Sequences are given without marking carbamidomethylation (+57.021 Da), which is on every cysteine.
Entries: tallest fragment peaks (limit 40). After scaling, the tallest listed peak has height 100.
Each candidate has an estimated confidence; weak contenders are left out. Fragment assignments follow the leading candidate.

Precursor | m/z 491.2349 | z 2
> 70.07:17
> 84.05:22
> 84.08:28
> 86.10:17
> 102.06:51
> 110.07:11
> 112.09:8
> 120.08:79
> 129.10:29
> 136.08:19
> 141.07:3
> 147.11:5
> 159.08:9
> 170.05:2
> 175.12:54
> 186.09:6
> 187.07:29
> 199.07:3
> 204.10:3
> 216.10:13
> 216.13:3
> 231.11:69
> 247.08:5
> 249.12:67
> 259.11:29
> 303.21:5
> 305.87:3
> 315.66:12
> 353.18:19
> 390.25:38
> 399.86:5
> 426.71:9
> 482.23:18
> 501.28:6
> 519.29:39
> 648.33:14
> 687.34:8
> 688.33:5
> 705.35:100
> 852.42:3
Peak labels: E-18 immonium at 84.05, K-17 immonium at 84.08, a1 at 102.06, R-17 immonium at 112.09, F immonium at 120.08, internal GE-28 at 159.08, y1 at 175.12, internal GE at 187.07, internal SK at 216.13, a2 at 249.12, b2-18 at 259.11, y2 at 303.21, y5-18^2 at 315.66, y6^2 at 353.18, y3 at 390.25, y7^2 at 426.71, prec-18^2 at 482.23, y4-18 at 501.28, y4 at 519.29, y5 at 648.33, y6-18 at 687.34, y6-17 at 688.33, y6 at 705.35, y7 at 852.42
Rank 1: EFGEESKR - 0.99
Elemental formula: C41H64N12O16; Calculated monoisotopic mass: 980.4563 Da; Intensity explained: 76%; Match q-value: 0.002; Neutral mass: 980.455 Da; Residues the ladder does not order: none

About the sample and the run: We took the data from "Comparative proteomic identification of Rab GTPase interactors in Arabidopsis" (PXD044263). The analysed material came from Arabidopsis thaliana. Experimental condition: strain: Col-0; material: roots; treatment: naphthyl acetic acid; dose: 5 µM; time: 3 days after treatment (17 days growth); medium: 0.3x Murashige and Skoog, 1% sucrose, liquid; extract: anti-GFP co-immunoprecipitation of crosslinked microsomes. The digestion used trypsin. Spectrometer: Q Exactive.